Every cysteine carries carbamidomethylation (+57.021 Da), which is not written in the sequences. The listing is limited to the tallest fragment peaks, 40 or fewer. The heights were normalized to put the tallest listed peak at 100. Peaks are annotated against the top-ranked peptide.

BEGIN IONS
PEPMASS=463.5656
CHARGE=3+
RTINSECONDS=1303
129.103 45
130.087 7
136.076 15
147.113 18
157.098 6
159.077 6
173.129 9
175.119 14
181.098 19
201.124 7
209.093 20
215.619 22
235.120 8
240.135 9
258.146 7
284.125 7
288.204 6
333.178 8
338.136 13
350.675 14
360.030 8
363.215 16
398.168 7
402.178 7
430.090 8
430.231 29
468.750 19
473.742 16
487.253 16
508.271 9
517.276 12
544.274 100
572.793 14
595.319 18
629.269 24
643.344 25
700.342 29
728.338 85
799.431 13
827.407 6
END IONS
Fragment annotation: 147.11 (y1) | 333.18 (y3) | 430.23 (y4) | 215.62 (y4(2+)) | 487.25 (y5) | 544.27 (y6) | 643.34 (y7) | 799.43 (y9) | 468.75 (y10(2+)) | 517.28 (y11(2+)) | 129.10 (y1-H2O) | 130.09 (y1-NH3) | 258.15 (y2-H2O) | 508.27 (y11-H2O(2+)) | 572.79 (y12-H2O(2+)) | 209.09 (b2-H2O) | 338.14 (b3-H2O) | 629.27 (b6-H2O) | 728.34 (b7-H2O) | 827.41 (b8-H2O) | 157.10 (int(GV)) | 235.12 (int(PH)) | 284.13 (int(PGE))
Putative peptide: EPEPHGVVGGPGEK
Confidence: near certain, 99%
Modifications: none; Formula: C60H93N17O21; Calculated monoisotopic mass: 1387.6732 Da; Error: +1.3 ppm; Cleavages seen: 9 of 13; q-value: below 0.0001; Neutral mass: 1387.675 Da; Residues whose order the peaks leave open: E1-E3, G6-V7, G12-E13

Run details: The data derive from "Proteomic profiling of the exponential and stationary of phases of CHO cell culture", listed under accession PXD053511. The sample was taken from Cricetulus griseus. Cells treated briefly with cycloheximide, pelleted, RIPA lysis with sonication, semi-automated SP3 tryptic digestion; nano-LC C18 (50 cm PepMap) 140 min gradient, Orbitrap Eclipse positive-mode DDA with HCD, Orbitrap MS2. Sample conditions: strain: CHO-K1GS (non-antibody producing); material: cell pellet; medium: CD FortiCHO with 4 mM L-glutamine; treatment: cycloheximide before harvest; dose: 100 µg/ml for 5 min; time: 96 h (exponential phase). The digestion used trypsin. Peptides were fragmented with HCD and the spectra were recorded on Orbitrap Eclipse.